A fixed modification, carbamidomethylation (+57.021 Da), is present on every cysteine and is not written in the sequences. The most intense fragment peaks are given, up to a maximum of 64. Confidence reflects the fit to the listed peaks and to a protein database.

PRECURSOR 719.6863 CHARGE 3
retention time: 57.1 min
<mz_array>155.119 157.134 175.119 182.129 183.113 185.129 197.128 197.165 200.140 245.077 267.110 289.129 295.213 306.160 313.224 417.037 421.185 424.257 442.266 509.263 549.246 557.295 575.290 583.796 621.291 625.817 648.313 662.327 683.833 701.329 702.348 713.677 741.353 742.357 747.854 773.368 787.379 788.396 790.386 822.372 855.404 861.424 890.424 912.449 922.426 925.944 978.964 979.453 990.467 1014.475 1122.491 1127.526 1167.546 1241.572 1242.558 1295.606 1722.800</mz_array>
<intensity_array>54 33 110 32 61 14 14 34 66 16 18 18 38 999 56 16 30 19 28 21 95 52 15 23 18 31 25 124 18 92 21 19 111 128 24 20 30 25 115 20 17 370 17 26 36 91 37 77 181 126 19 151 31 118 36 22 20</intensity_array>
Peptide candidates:
1. KALEDETKNHEAQIQDMR selected as M+1, probability 90%
Formula: C88H146N28O33S; Matched intensity: 80%; Backbone bonds with an ion: 16 of 17; Precursor neutral mass: 2156.037 Da (M+1 peak)
What each peak is:
y_1 175.12
y_2 306.16
y_3 421.19
y_4 549.25
y_5 662.33
y_6 790.39
y_7 861.42
y_8 990.47
y_9 1127.53
y_10 1241.57
y_10^2 621.29
y_15^2 922.43
y_16^2 978.96
y_17^2 1014.48
b_2 200.14
b_3 313.22
b_4 442.27
b_5 557.30
b_7 787.38
b_10^2 583.80
b_11 1295.61
b_11^2 648.31
b_12^2 683.83
b_13^2 747.85
b_16^2 925.94
y_2-NH3 289.13
y_6-NH3 773.37
b_2-H2O 182.13
b_2-NH3 183.11
b_3-H2O 295.21
b_4-H2O 424.26
b_10-NH3^2 575.29
precursor-NH3^3 713.68
int. AL-CO 157.13
int. AL 185.13
int. ED 245.08
int. HE 267.11

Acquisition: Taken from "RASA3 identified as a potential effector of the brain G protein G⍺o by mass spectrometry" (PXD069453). Organism of origin: Mus musculus. Recorded for this sample: material: whole brain lysate immunoprecipitate; treatment: control IgG IP; extract: gel plug in-gel tryptic digest. Proteins were proteolysed with trypsin. MS2 spectra: HCD, acquired on Q Exactive Plus.